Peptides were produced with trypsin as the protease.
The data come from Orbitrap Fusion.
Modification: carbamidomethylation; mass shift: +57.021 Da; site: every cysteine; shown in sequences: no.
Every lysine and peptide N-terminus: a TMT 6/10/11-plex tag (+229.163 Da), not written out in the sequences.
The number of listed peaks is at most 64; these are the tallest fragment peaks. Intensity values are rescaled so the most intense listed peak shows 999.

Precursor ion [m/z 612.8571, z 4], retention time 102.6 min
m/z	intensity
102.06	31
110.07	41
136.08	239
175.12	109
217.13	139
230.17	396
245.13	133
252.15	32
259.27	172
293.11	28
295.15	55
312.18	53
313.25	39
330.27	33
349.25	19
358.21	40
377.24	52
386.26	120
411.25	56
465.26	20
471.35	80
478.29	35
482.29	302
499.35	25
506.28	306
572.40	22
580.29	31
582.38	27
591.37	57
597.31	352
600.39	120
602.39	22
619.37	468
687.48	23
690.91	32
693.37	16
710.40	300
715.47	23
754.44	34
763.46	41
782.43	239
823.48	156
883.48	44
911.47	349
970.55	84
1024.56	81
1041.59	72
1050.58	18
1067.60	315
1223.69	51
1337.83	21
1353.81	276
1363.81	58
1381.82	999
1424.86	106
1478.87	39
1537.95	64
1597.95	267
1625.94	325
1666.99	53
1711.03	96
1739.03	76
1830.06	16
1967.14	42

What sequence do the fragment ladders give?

Neutral precursor mass: 2447.399 Da, from m/z 612.8571 at charge 4+.

y ions in order from the C-terminus, measured from water plus a proton (19.018):
y1 175.12: +156.10 = R
y2 312.18: +137.06 = H
y3 411.25: +99.07 = V
y4 482.29: +71.04 = A
y5 597.31: +115.02 = D
y6 710.40: +113.09 = L/I
y7 823.48: +113.08 = L/I
y8 970.55: +147.07 = F
y9 1067.60: +97.05 = P
y10 1424.86: +357.26 = K(+229.16)
y11 1537.95: +113.09 = L/I
y12 1666.99: +129.04 = E
y13 1830.06: +163.07 = Y
Remainder from the last y ion to MH+: 618.35 = a gap, not read here

b ions in order from the N-terminus, measured from a proton (1.007):
b1 377.24: +376.23 = F with the terminal +229.16
b2 506.28: +129.04 = E
b3 619.37: +113.09 = L/I
b4 782.43: +163.06 = Y
b5 911.47: +129.04 = E
b6 1024.56: +113.09 = L/I
b7 1381.82: +357.26 = K(+229.16)
b8 1478.87: +97.05 = P
b9 1625.94: +147.07 = F
b10 1739.03: +113.09 = L/I
b12 1967.14: +228.11 = maybe D + L/I, or E + V, or M + P; order not shown

Match = FELYELKPFIIDAVHR, mass (calc.) = 2447.398 Da. These steps cannot tell L from I.

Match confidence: 99%
Identified fragments:
ion	m/z
imm(E)	102.06
imm(H)	110.07
imm(Y)	136.08
y1+	175.12
internal PF-CO	217.13
cleaved tag	230.17
internal PF	245.13
internal YE	293.11
y2-NH3+	295.15
y2+	312.18
a1+	349.25
internal PFI	358.21
b1+	377.24
y3+	411.25
y4-NH3+	465.26
internal LK	471.35
a2+	478.29
y4+	482.29
b2+	506.28
y5-NH3+	580.29
internal ELK-H2O	582.38
a3+	591.37
y5+	597.31
internal ELK	600.39
internal KPF	602.39
b3+	619.37
y6-NH3+	693.37
y6+	710.40
internal LKPF	715.47
a4+	754.44
internal YELK	763.46
b4+	782.43
y7+	823.48
a5+	883.48
b5+	911.47
y8+	970.55
b6+	1024.56
y9-NH3+	1050.58
y9+	1067.60
a7+	1353.81
b7-H2O+	1363.81
b7+	1381.82
y10+	1424.86
b8+	1478.87
y11+	1537.95
a9+	1597.95
b9+	1625.94
y12+	1666.99
a10+	1711.03
b10+	1739.03
y13+	1830.06
b12+	1967.14